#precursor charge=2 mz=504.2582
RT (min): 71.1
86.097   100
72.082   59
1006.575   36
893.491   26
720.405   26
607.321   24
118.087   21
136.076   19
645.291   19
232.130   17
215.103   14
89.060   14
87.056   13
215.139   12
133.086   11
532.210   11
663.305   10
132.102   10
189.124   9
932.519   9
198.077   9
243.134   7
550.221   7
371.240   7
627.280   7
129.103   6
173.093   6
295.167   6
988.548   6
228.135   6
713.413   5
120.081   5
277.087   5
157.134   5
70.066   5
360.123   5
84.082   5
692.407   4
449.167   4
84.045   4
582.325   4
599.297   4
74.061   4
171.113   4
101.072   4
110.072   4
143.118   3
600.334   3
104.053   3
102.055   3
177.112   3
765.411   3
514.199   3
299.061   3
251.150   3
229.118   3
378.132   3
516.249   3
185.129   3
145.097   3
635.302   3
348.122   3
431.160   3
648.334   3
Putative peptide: TAM(+15.99)ETLINV, 99%
Modified residues: oxidation on M3 | Mass error: +1.3 ppm | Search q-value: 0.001 | Organism: Homo sapiens | Precursor neutral mass: 1006.502 Da | Order not fixed by the main ion series: T1-A2, M3-T5
Fragment matches: 86.097: L/I immonium, 72.082: V immonium, 118.087: y1, 645.291: b6-H2O, 232.130: y2, 215.103: y2-NH3, 87.056: N immonium, 215.139: int. TL, 532.210: b5-H2O, 663.305: b6, 550.221: b5, 173.093: b2, 228.135: int. IN, 277.087: int. M(+15.99)E, 360.123: int. M(+15.99)ET-H2O, 84.045: E-H2O immonium, 74.061: a1, 104.053: M immonium, 102.055: E immonium, 378.132: int. M(+15.99)ET, 145.097: a2, 348.122: int. AM(+15.99)E, 431.160: b4-H2O

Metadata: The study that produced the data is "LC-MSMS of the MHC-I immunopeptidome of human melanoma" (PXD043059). Source species: Homo sapiens. Recorded for this sample: extract: MHC class I immunoprecipitated peptides. No digest: the peptides were measured without adding a protease. Acquired on orbitrap.